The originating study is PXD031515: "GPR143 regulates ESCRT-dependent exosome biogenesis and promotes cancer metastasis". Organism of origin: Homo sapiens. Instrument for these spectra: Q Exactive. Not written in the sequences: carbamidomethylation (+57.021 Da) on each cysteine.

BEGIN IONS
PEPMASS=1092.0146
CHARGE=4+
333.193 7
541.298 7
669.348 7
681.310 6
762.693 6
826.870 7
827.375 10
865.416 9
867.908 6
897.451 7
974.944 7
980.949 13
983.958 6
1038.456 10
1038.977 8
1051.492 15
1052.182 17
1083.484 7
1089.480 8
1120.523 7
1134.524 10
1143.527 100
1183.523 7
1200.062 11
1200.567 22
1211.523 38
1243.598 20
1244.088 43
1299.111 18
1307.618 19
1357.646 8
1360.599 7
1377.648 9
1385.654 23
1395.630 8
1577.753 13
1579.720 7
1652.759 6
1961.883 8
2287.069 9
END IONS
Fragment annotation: none
Candidate: no peptide assigned
Precursor neutral mass: 4364.029 Da